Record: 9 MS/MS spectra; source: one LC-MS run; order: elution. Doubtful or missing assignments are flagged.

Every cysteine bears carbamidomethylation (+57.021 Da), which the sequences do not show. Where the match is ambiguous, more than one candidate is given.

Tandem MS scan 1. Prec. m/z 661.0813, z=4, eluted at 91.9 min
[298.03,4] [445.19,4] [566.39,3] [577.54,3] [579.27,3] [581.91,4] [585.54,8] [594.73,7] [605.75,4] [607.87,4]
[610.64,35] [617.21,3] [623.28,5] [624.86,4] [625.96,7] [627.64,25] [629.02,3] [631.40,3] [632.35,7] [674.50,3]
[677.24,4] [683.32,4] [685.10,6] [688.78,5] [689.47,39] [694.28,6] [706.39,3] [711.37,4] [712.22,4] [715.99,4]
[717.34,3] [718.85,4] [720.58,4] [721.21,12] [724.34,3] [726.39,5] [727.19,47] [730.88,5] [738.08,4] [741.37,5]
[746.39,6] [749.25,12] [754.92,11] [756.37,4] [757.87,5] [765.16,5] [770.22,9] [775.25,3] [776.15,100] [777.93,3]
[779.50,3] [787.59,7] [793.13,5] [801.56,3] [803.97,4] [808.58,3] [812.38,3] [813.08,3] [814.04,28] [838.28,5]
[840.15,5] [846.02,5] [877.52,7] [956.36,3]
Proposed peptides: {"DSIM[Oxidation]LTPLKEQDPTVAEIMRHEA isolated at M+1": 0.99}
Theoretical neutral mass: 2639.2935 Da
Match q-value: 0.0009
Peaks accounted for: y20^3 776.15; y19^3 727.19; y18^3 689.47; y11^2 627.64; y13^2 749.25; b6 677.24

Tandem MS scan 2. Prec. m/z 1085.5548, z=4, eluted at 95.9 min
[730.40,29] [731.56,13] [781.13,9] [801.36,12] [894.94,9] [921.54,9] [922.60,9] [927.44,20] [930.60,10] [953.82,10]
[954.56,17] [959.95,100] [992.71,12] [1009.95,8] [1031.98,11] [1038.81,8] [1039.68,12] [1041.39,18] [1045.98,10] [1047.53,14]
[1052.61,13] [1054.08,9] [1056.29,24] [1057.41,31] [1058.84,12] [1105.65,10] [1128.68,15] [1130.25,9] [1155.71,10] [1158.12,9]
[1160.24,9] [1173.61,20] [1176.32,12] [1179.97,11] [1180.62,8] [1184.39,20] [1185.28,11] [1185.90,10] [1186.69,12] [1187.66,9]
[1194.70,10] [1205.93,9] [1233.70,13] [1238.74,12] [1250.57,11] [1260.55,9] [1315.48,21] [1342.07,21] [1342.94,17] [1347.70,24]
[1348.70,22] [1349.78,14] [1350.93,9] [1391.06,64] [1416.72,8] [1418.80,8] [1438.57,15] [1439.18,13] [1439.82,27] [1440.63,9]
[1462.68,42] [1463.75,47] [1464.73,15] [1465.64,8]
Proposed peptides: {"DPAIYERVLAGYNPPPFAPKSGIKIQ[Deamidated]VNENEEAPETAANK": 0.25, "DPAIYERVLAGYNPPPFAPKSGIKIQVNENEEAPETAANK isolated at M+1": 0.20, "DPAIYERVLAGYNPPPFAPKSGIKIQVN[Deamidated]ENEEAPETAANK": 0.15, "DPAIYERVLAGYNPPPFAPKSGIKIQVNEN[Deamidated]EEAPETAANK": 0.05, "other": 0.35}
Peaks accounted for (first sequence): y27^3 959.95; y26^2 1391.06; b13 or b27^2 1462.68; b9 1057.41; y7 730.40; y11 1173.61; b10 1128.68; y7 iso1 731.56; y27^2 1439.18; y8 801.36; y9 930.60; y13 1416.72

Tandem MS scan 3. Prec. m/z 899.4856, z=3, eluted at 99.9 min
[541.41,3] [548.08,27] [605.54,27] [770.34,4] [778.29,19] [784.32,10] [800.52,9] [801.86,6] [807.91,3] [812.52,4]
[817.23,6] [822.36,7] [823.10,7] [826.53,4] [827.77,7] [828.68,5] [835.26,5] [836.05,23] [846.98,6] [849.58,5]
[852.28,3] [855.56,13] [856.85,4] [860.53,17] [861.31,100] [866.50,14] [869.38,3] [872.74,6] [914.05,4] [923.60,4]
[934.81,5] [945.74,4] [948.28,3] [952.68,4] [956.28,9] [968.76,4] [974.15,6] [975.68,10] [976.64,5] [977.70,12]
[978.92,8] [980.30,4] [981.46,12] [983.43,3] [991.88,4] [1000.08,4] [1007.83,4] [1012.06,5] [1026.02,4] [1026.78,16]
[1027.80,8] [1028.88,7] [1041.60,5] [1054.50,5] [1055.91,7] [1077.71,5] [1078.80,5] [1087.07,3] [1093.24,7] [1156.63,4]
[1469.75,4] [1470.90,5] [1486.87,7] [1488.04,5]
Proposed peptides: {"DIRAQIRQIDQGCDLLSATPGRLV isolated at M+1": 0.90}
Theoretical neutral mass: 2694.4235 Da
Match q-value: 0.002
Peaks accounted for: b9^2 548.08; b10^2 605.54; b13^2 778.29; b23^3 860.53; y10 1026.78; b8 981.46; y8 800.52; y14 1486.87; y14 iso1 1488.04; b9-NH3 1077.71; y18^2 1000.08; y5 541.41

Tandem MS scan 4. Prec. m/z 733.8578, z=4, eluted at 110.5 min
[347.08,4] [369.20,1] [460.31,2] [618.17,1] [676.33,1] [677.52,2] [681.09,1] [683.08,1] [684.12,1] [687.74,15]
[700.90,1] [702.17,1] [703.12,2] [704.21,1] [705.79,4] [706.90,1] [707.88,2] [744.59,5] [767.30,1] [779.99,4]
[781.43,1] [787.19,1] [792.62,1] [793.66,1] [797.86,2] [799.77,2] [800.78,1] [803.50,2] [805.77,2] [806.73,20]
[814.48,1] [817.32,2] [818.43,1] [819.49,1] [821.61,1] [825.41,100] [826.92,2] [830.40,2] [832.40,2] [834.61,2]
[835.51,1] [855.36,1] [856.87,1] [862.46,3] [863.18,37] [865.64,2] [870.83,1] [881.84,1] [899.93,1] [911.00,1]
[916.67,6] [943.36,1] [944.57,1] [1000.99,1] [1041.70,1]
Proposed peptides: {"DIDQTEPEDGPLFRATILNYERTTH isolated at M+1": 0.75, "GEMETKEAETEALLLEYDVQHRPFP": 0.10, "other": 0.15}
Peaks accounted for (first sequence): y15^2 916.67

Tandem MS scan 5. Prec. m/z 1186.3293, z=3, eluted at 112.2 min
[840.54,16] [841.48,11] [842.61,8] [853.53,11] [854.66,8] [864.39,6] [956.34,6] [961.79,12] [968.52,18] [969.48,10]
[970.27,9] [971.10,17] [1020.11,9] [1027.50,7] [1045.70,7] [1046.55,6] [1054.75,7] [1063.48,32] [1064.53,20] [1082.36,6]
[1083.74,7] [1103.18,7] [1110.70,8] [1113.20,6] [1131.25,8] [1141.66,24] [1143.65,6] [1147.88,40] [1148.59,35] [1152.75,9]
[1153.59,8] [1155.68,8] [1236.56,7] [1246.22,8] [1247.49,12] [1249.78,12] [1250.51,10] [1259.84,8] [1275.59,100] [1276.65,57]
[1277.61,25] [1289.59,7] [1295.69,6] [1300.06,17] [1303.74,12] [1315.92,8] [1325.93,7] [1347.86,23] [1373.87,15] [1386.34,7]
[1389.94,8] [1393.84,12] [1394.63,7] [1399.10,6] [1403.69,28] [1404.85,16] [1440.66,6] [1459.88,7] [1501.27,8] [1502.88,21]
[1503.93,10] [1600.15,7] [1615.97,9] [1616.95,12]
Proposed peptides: {"DSRPASLLKPGITNLYTLIVKPDQTFEVRING isolated at M+1": 0.85, "other": 0.15}
Theoretical neutral mass: 3554.9461 Da
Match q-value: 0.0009
Peaks accounted for: y11 1275.59; y11 iso1 1276.65; y31^3 1147.88; y9 1063.48; y12 1403.69; b21^2 or y31-H2O^3 1141.66; y13 1502.88; y9 iso1 1064.53; b9 968.52; b18^2 971.10; y12 iso1 1404.85; b8 840.54; b23^2 1247.49; b9 iso1 969.48; y13 iso1 1503.93; y14 1615.97; y19^2 1110.70; y22^2 1246.22

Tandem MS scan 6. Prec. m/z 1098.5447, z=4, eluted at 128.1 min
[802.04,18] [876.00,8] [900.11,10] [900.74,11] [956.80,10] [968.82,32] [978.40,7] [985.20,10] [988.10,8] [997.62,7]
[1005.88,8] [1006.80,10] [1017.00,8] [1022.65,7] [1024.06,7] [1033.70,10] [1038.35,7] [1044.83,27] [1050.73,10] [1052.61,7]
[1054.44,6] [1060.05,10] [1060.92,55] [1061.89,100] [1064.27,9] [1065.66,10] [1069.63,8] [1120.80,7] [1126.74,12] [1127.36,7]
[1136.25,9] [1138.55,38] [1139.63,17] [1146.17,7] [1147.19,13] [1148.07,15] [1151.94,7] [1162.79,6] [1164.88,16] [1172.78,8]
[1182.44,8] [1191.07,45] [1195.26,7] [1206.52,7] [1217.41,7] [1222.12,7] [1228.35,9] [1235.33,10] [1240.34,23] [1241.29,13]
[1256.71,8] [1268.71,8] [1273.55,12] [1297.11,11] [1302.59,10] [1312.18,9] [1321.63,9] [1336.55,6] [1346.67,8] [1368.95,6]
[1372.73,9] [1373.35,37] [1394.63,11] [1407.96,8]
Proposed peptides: {"DDFPIEELGNEKNVVVLVSTAGQGEFPQN[Deamidated]GREFWEAIKGA": 0.60, "DDFPIEELGNEKNVVVLVSTAGQGEFPQ[Deamidated]NGREFWEAIKGA": 0.10, "DDFPIEELGNEKNVVVLVSTAGQGEFPQNGREFWEAIKGA isolated at M+1": 0.05, "other": 0.25}
Peaks accounted for (first sequence): y19^2 1061.89; y22^2 1191.07; y21-H2O^2 1138.55; b37^3 1373.35; y17^2 968.82; b21-H2O^2 1126.74; b26^2 1394.63; y24^2 1297.11; b16^2 900.11; b25^2 1321.63; b23^2 1228.35; y25^2 1346.67; y15^2 876.00; b24^2 1256.71; y10 1206.52

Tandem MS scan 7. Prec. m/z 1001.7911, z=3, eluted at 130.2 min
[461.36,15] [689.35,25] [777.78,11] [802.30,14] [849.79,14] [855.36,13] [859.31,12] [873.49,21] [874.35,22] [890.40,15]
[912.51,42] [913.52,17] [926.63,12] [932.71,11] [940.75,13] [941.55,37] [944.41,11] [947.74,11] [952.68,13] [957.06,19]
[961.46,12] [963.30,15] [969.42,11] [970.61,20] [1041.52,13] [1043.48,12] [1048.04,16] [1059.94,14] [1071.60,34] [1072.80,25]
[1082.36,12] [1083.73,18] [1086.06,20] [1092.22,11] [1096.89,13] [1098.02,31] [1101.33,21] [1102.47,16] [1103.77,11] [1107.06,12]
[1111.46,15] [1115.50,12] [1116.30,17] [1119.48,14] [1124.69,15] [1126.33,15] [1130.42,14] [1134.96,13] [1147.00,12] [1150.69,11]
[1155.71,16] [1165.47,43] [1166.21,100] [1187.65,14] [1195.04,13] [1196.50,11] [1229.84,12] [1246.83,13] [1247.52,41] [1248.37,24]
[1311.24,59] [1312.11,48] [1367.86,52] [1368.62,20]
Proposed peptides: {"DNKFDGDAALAEAYEYLEKGEYQLSY isolated at M+1": 0.70, "DN[Deamidated]KFDGDAALAEAYEYLEKGEYQLSY": 0.20}
Peaks accounted for (first sequence): b23^2 1311.24; b24^2 1367.86; b21^2 1165.47; b24^3 912.51; b12 1247.52; b25^3 941.55; b12 iso1 1248.37; y6 802.30; y7 859.31; y8-H2O or y16-H2O^2 969.42; b17^2 944.41

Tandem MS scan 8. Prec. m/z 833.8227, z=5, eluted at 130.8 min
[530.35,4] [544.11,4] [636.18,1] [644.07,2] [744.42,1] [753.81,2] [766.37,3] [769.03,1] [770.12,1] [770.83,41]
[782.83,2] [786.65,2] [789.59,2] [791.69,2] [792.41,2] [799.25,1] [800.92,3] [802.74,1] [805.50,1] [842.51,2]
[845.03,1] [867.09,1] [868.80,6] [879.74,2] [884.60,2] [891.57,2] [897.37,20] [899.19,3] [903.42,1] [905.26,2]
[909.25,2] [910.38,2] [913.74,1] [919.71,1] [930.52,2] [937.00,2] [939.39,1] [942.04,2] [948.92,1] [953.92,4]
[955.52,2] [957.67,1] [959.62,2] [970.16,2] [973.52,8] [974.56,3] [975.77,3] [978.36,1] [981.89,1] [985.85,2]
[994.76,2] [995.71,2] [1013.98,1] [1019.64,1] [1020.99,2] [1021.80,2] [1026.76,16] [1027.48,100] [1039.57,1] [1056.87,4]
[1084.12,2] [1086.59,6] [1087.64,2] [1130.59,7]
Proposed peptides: {"DEKLSELTGIPGCIFVHASGFIGGN[Deamidated]QTFEGALEMARKAL": 0.60, "DEKLSELTGIPGCIFVHASGFIGGNQTFEGALEMARKAL isolated at M+1": 0.20, "DEKLSELTGIPGCIFVHASGFIGGNQ[Deamidated]TFEGALEMARKAL": 0.10}
Peaks accounted for (first sequence): y19^2 or y29^3 1027.48; y17^2 897.37; b9 973.52; b10 1086.59; y10^2 530.35; b9 iso1 974.56; b10 iso1 1087.64

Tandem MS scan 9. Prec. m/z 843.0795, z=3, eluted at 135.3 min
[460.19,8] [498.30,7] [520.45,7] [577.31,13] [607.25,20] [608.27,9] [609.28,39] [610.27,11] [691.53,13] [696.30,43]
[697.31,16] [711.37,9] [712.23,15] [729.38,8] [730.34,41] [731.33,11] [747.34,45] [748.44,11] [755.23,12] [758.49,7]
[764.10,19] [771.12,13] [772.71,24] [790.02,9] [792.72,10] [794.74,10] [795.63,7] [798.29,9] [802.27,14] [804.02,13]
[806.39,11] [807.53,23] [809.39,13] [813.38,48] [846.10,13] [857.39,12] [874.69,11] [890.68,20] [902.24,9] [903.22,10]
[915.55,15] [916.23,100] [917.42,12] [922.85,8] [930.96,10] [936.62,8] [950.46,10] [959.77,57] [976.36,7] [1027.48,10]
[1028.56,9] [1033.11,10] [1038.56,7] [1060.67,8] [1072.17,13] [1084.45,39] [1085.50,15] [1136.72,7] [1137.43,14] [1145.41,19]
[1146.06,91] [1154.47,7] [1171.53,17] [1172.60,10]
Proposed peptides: {"DVTNFGIPLASEMLDNISPQFFA isolated at M+1": 0.90}
Theoretical neutral mass: 2525.2148 Da
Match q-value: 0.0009
Peaks accounted for: b17^2 916.23; b18^2 959.77; b7 747.34; y6 696.30; b7-NH3 730.34; y5 609.28; y6 iso1 697.31; b15^2 802.27; y7 809.39; b5 577.31; b20^2 1072.17; y5 iso1 610.27; b7 iso1 748.44; b7-NH3 iso1 731.33; b7-H2O 729.38; b21-H2O^2 1136.72; y9 1038.56

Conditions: In terms of species, the sample is from Schizosaccharomyces pombe OY26. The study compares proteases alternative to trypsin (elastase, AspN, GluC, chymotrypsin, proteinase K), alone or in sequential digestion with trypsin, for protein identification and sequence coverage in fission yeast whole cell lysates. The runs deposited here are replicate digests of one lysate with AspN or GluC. Sample conditions: strain: oy26; material: whole cell lysate; extract: in-gel digest with AspN. Protein digestion was performed with Asp-N. Instrument used: LTQ Orbitrap Elite. Fragmentation used: CID. Fragment m/z values are accurate only to about 0.5.